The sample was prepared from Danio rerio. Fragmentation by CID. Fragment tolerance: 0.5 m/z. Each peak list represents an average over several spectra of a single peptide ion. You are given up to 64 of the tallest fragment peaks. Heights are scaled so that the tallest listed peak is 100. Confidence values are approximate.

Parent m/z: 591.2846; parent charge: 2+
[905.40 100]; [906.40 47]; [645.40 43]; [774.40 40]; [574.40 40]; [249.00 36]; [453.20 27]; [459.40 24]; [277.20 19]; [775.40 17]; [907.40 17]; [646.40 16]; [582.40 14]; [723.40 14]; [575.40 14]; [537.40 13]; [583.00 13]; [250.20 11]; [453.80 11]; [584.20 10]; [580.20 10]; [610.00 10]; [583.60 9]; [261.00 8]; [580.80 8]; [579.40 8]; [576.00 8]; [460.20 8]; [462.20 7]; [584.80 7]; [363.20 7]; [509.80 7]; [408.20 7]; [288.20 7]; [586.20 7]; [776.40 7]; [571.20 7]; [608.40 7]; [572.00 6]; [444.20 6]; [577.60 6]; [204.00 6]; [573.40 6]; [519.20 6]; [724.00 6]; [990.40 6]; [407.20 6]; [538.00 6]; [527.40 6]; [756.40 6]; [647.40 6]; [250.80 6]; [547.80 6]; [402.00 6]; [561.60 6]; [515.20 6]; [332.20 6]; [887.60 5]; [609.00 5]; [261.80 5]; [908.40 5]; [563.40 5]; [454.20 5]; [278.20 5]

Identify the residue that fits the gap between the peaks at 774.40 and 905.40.
Delta = 131.00; match: methionine (M) (residue mass 131.04).

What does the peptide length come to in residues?
The peptide is 10 residues long.

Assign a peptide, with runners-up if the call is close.
YIMEADGNIR, 0.99

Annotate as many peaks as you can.
277.20  b2
288.20  y2
408.20  b3
453.20  y8 2+
459.40  y4
460.20  y4 M+1
509.80  y9 2+
537.40  b4
574.40  y5
575.40  y5 M+1
582.40  precursor-H2O 2+
608.40  b5
645.40  y6
646.40  y6 M+1
723.40  b6
756.40  y7-H2O
774.40  y7
775.40  y7 M+1
905.40  y8
906.40  y8 M+1
990.40  b9-NH3

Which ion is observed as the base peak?
m/z 905.40 is labelled y8, which refers to the last 8 residues (MEADGNIR), charge 1+.

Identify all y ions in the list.
y2, y4, y5, y6, y7, y8 and y9.

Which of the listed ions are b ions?
b2, b3, b4, b5 and b6.

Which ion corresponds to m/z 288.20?
m/z 288.20 is due to y2, that is, the last 2 residues (IR), charge 1+.